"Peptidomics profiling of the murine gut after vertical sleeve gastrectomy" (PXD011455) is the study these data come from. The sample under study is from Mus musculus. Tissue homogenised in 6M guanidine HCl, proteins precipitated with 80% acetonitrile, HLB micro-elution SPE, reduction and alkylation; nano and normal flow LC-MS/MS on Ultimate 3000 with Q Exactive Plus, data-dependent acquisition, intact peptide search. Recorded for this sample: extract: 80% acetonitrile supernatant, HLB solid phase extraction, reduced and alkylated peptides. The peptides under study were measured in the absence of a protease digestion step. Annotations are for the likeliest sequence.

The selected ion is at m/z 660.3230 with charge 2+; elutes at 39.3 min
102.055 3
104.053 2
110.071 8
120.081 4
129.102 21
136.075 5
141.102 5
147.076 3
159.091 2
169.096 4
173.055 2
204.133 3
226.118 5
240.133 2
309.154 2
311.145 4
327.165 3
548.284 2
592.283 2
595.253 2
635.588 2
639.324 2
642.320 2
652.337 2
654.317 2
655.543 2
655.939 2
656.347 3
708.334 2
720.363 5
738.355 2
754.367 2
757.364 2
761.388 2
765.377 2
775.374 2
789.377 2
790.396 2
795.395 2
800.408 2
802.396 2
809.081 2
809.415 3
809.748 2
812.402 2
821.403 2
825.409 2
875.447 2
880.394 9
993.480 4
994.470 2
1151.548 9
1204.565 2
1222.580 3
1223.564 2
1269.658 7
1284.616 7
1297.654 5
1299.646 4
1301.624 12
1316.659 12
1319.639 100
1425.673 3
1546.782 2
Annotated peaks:
204.133,y2
548.284,y5
720.363,y7
880.394,y8
993.480,y9
1151.548,y11
1222.580,y12
169.096,b2
226.118,b3
327.165,b4
129.102,y1-H2O
1204.565,y12-H2O
309.154,b4-H2O
141.102,a2
1319.639,prec
159.091,Imm-W
Proposed peptides: {"PAGTLC[Carbamidomethyl]ATTGWGK": "near certain, 99%"}
PTMs: carbamidomethylation on C6 | Formula: C57H90N16O18S | Explained intensity: 56% | Source protein: Chymotrypsinogen B (Ctrb1, Q9CR35) | Position in protein: 149-161 | Taxon: Mus musculus | Observed mass: 1318.631 Da | Residues the ladder does not order: A7-T8, T9-W11, G12-K13